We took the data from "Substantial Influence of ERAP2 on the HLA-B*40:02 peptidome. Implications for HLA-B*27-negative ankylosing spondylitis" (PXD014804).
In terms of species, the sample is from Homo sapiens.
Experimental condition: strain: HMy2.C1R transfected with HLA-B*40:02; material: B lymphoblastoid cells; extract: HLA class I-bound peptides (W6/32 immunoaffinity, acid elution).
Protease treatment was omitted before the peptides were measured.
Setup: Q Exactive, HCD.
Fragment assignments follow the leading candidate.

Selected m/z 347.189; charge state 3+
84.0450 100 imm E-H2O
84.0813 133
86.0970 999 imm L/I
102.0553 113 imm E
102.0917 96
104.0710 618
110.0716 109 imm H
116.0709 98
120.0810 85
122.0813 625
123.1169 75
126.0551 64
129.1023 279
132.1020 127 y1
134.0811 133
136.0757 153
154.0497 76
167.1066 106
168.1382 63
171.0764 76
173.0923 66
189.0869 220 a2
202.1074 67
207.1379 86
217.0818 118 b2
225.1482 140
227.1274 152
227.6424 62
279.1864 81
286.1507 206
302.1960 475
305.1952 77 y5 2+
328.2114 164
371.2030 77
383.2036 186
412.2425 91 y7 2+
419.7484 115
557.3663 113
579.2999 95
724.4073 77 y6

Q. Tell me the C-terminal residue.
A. L/I, leucine or isoleucine.

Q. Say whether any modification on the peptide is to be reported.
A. None.

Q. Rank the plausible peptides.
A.
- SEVDARHII (confidence 99%)

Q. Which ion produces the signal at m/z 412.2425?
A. That's y7 2+ at m/z 412.2425, in other words the last 7 residues (VDARHII), charge 2+.